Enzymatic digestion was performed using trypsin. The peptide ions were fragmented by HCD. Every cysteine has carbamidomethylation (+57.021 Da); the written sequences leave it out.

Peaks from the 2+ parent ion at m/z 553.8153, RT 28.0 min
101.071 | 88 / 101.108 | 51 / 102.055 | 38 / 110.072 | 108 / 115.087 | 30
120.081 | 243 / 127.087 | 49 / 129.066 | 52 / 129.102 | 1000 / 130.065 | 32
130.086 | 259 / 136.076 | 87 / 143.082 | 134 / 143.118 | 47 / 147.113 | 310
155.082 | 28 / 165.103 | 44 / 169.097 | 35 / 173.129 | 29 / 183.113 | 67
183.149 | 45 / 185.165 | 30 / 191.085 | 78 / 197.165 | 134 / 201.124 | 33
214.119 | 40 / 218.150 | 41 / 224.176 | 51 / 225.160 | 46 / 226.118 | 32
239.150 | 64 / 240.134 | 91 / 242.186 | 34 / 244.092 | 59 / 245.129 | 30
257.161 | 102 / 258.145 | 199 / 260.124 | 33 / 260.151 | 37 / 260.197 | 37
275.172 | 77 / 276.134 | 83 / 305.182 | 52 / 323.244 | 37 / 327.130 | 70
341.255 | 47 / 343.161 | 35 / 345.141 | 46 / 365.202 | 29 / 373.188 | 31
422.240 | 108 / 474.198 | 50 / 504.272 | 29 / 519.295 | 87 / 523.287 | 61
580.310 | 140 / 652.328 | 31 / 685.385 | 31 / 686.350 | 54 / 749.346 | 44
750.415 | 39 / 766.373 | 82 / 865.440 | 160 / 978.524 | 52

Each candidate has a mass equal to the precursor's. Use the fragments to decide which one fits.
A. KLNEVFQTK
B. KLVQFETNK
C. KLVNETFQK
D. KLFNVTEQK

KLVNETFQK, listed as C. The matched b and y ions number 5 for A, 6 for B, 11 for C and 5 for D.

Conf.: 99%
Peak assignments: imm(Q) = 101.07, a1 = 101.11, imm(E) = 102.06, imm(F) = 120.08, y1-18 = 129.10, y1-17 = 130.09, y1 = 147.11, b2-18 = 224.18, b2-17 = 225.16, b2 = 242.19, y2-18 = 257.16, y2-17 = 258.15, y2 = 275.17, b3-18 = 323.24, NET-18 internal = 327.13, b3 = 341.26, VNE internal = 343.16, NET internal = 345.14, y3 = 422.24, y4 = 523.29, y5 = 652.33, b6 = 685.39, y6-17 = 749.35, y6 = 766.37, y7 = 865.44, y8 = 978.52